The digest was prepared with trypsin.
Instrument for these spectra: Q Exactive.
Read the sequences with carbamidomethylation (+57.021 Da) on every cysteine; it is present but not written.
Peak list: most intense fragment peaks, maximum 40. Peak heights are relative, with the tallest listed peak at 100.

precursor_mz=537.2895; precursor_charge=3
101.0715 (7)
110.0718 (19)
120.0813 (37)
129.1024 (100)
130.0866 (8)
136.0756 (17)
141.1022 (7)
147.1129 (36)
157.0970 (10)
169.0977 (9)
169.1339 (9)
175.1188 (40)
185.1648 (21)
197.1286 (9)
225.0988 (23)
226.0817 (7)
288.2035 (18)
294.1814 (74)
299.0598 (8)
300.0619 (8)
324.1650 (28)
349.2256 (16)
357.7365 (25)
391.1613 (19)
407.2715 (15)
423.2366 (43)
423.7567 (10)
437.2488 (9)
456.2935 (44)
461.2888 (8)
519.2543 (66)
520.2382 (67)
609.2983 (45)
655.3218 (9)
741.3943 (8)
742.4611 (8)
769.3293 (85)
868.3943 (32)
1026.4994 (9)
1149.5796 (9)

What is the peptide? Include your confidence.
KGFKPALVCADTFR
ID confidence: secure, 99%
Alternative assignments: none

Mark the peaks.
{"175.1188": "y1", "423.2366": "y3", "609.2983": "y5", "769.3293": "y6", "868.3943": "y7", "1149.5796": "y10", "741.3943": "y13(2+)", "461.2888": "b4", "742.4611": "b7", "169.0977": "b2-NH3", "120.0813": "immonium F"}

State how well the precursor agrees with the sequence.
The mass error is +1.3 ppm, as the calculated m/z is 537.2888.

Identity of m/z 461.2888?
m/z 461.2888 is b4: the first 4 residues (KGFK), charge 1+.